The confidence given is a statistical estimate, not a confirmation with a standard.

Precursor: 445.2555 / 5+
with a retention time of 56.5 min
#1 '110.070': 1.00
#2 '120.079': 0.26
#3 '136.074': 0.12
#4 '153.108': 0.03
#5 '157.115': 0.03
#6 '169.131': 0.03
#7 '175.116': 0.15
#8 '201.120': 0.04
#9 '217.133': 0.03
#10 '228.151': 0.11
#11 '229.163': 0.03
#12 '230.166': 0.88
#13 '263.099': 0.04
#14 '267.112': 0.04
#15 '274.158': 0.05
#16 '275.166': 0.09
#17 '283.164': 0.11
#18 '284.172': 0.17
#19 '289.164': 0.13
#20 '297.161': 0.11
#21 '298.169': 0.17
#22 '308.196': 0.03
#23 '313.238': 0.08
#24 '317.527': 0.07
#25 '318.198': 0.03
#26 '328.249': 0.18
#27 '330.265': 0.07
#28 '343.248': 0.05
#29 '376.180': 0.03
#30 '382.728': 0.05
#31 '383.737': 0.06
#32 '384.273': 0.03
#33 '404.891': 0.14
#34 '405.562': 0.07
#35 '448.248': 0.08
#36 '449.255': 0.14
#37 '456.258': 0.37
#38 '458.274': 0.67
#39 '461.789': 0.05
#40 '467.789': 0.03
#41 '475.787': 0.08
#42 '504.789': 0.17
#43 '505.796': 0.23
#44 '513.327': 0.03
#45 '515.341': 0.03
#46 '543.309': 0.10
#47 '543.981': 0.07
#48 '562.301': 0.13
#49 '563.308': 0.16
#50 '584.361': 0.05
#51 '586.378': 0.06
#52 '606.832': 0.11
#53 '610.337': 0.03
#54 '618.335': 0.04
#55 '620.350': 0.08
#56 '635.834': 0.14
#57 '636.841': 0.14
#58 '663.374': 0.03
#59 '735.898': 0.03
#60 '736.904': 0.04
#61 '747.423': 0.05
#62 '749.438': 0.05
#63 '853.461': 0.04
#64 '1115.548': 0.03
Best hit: not identified

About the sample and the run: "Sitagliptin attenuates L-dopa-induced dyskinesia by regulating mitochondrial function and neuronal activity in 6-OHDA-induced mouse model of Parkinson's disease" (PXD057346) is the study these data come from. The specimen is from Mus musculus. The sample: run type: fraction series; material: striatum; mixed conditions: vehicle + L-dopa and sitagliptin + L-dopa; fraction: fraction 05. The proteins had been digested by trypsin. Instrument = Orbitrap Exploris 240; fragmentation = HCD.